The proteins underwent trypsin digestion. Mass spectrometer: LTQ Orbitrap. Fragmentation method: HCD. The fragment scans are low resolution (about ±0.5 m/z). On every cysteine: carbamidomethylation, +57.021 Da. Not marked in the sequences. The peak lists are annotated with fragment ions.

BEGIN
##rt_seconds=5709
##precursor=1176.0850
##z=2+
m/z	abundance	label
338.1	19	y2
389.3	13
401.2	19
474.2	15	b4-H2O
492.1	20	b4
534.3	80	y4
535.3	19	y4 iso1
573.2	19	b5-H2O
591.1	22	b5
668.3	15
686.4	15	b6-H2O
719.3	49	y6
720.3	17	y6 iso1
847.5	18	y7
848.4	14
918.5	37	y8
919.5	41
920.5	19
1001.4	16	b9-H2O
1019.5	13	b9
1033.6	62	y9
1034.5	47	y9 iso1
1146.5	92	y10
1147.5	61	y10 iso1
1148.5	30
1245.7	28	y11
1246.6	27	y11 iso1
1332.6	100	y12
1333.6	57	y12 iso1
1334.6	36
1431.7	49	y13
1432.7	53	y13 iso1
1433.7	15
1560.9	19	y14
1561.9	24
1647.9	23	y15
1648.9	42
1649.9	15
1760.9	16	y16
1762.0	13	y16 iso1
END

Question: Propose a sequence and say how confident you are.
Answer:
* TTECVLSEVSVIDAQGQPVYR - very strong, 99%

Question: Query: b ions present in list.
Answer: b4, b5 and b9.

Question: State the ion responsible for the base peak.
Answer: The annotation at m/z 1332.6 is y12, which stands for the last 12 residues (SVIDAQGQPVYR), charge 1+.

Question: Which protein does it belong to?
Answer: Apolipoprotein B-100 (apoba, A0A8N7T7N7), residues 85 to 105.